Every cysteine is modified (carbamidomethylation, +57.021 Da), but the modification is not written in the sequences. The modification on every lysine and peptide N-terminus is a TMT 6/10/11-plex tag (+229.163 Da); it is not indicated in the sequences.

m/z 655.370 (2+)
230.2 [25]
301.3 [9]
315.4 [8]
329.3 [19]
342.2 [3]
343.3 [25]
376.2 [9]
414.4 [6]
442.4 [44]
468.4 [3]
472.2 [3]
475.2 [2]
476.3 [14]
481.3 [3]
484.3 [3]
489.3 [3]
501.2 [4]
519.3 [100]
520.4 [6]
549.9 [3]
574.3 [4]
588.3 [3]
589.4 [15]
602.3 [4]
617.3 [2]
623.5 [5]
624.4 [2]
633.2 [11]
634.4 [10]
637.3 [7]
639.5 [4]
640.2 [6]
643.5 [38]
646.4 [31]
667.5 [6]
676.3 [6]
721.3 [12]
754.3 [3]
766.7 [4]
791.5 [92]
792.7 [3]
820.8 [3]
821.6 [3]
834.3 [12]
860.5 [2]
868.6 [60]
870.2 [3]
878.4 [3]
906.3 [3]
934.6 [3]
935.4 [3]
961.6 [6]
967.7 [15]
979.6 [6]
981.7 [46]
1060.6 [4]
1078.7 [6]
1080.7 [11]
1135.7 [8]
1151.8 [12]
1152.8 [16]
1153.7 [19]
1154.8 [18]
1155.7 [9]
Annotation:
519.3: y5
634.4: y6
721.3: y7
834.3: y8
981.7: y9
329.3: b1
476.3: b2
589.4: b3
676.3: b4
791.5: b5
878.4: b6
979.6: b7
1078.7: b8
1135.7: b9
617.3: y6-NH3
860.5: b6-H2O
961.6: b7-H2O
1060.6: b8-H2O
301.3: a1
646.4: prec-H2O++
520.4: y5 isotope
Candidate sequences:
* VFLSDSTVGR	firm
Formula: C55[13C]4H97N14[15N]O18 | Theoretical neutral mass: 1308.7241 Da | Explained intensity: 49% | Cleavages seen: 9 of 9 | From protein: Exportin-T (PAPYR_692, A0ABQ8UUZ4) | Residues: 434-443 | Taxon: Paratrimastix pyriformis | Termini: one end was not made by the enzyme | Order not fixed by the main ion series: none

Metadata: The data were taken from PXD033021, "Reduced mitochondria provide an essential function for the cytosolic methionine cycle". The material is from Paratrimastix pyriformis. Sample conditions: material: cells; tmt channels: differential centrifugation subcellular fractions (LOPIT). Enzyme: trypsin. Fragmentation was carried out by CID, with Orbitrap Fusion as the instrument. Fragment masses are of low resolution, good to about 0.5 m/z.